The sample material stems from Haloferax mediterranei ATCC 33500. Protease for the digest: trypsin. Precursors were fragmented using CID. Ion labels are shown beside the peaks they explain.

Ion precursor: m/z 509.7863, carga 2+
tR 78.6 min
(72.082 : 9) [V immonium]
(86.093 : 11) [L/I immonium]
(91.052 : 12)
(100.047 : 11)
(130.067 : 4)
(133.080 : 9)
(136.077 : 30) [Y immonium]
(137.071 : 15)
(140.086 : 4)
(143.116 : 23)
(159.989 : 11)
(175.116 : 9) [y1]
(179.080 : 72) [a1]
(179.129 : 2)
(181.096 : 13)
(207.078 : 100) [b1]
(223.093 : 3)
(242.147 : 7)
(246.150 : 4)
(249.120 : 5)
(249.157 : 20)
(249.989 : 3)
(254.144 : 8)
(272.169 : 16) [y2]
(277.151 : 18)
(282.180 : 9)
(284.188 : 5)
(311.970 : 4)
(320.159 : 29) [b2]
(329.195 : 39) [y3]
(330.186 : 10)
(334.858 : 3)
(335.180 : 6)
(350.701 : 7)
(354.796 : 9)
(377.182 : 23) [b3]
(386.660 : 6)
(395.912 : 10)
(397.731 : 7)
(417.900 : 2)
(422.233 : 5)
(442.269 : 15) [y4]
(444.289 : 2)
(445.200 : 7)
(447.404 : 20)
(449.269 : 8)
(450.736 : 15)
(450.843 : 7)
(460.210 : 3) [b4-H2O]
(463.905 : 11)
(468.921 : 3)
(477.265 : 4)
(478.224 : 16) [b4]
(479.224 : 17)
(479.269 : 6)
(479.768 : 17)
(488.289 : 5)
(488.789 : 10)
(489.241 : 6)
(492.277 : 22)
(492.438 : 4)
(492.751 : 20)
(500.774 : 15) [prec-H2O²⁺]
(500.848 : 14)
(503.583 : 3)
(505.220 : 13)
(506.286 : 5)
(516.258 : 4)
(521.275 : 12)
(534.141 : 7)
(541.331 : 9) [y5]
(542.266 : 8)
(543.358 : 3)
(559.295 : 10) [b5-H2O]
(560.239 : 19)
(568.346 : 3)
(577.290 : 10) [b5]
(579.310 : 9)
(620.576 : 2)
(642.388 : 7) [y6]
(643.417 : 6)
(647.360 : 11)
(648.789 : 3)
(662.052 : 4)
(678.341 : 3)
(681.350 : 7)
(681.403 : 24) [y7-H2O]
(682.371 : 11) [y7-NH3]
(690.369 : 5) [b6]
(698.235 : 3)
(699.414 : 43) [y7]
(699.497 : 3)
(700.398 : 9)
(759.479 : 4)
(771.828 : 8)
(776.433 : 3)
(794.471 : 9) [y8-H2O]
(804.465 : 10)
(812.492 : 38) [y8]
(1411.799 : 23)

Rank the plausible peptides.
[+43.0058]-YLGTVLGPR, highly likely

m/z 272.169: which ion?
The peak at m/z 272.169 is assigned to y2, which represents the last 2 residues (PR), charge 1+.

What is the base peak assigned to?
Ion b1 is the peak at m/z 207.078: the first residue (Y), charge 1+.